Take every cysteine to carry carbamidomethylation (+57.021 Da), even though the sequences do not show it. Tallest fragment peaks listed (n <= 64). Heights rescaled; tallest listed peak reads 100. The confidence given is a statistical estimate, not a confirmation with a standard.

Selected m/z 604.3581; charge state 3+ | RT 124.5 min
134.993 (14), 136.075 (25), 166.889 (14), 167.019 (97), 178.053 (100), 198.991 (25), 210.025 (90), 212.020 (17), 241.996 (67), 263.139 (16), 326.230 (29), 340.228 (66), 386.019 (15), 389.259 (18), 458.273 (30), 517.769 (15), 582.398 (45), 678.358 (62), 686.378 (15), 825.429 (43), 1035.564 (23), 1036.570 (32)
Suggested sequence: LGLKAVPPPLFGYPVSR
Match confidence: good, 90%
Chemical formula: C88H139N21O20
Theoretical neutral mass: 1810.0505 Da
Bonds covered: 6 of 16
Precursor neutral mass: 1810.052 Da
Annotated peaks:
| m/z | ion |
|---|---|
| 458.27 | y4 |
| 678.36 | y6 +GY |
| 825.43 | y7 +F |
| 1035.56 | y9 +PL |
| 582.40 | b6 |
| 340.23 | b7^2+ +P |
| 136.08 | Y immonium |

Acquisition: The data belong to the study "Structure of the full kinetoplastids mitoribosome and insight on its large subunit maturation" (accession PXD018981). Species in the dataset: Leishmania tarentolae and Trypanosoma cruzi cruzi. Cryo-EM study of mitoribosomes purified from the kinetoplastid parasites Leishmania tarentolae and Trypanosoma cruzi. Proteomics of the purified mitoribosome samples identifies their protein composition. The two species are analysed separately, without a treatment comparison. Enzymatic digestion was performed using trypsin. For these measurements the instrument was Q Exactive.